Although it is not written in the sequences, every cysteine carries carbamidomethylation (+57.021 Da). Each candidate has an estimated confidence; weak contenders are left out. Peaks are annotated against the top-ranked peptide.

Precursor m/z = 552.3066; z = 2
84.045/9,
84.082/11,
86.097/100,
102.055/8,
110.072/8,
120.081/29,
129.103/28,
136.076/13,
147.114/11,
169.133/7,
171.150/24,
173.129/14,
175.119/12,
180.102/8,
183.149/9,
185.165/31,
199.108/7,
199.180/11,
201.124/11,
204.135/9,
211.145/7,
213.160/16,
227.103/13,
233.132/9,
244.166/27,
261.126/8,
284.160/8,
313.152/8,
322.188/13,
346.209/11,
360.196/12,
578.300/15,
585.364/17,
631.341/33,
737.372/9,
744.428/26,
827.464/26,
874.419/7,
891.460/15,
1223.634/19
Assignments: 147.11 (y1 +K), 204.14 (y2 +G), 346.21 (y4 +AA), 631.34 (y7 +GLD), 744.43 (y8 +L), 891.46 (y9 +M[Oxidation]), 213.16 (b2 +VL), 360.20 (b3 +M[Oxidation]), 129.10 (y1-H2O), 827.46 (y9-CH4SO), 185.17 (a2), 233.13 (internal-LM[Oxidation]-CO), 261.13 (internal-LM[Oxidation]), 84.08 (K-NH3 immonium), 86.10 (L/I immonium)
Possible sequences:
1) VLM[Oxidation]LGLDAAGK (confidence 0.90)
Modifications: oxidation on M3
Theoretical neutral mass: 1102.6056 Da
Explained intensity: 53%
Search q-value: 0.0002
Order not fixed by the main ion series: V1-L2, G5-D7

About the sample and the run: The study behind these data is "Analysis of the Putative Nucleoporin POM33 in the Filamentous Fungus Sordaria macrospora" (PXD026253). Derived from Sordaria macrospora. The study asks which proteins interact with the putative nucleoporin POM33 in Sordaria macrospora, and whether it anchors the STRIPAK complex. TagRFP-T pulldowns from a POM33-TagRFP-T complemented deletion strain were compared with a free TagRFP-T control strain, with three biological replicates in two independent experiments, followed by label-free quantification. The sample was digested using trypsin. Instrument | Q Exactive HF. Fragment peaks have been charge-reduced to 1+ wherever their charge could be determined.